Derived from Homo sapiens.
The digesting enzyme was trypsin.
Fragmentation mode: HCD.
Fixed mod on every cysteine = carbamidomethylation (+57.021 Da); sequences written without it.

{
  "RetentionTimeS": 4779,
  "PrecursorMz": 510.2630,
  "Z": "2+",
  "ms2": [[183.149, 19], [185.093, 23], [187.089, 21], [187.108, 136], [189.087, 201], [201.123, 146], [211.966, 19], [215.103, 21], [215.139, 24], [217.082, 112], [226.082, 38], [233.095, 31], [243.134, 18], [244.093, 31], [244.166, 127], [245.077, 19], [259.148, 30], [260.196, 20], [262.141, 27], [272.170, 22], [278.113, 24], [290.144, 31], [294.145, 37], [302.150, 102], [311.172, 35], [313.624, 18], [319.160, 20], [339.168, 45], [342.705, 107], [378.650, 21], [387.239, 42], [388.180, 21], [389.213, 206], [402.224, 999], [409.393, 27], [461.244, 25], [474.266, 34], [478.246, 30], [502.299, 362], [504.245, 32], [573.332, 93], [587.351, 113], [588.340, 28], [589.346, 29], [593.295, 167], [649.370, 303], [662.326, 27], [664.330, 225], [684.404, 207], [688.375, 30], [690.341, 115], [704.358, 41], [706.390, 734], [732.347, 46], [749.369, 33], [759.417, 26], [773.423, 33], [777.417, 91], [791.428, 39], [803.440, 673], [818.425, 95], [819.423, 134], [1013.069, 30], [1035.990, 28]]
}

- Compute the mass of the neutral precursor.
  Multiplying (m/z − 1.00728) by 2 gives a neutral mass of 1018.511 Da.

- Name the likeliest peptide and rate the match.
  DTPGFIVN[Deamidated]R (confidence 99%)

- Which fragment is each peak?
  int(VN[Deamidated]-CO) 187.108, a2 189.087, int(VN[Deamidated]) 215.103, b2 217.082, y2 290.144, int(PGF) 302.150, y3 389.213, y7++ 402.224, y4 502.299, y5 649.370, y6 706.390, y7 803.440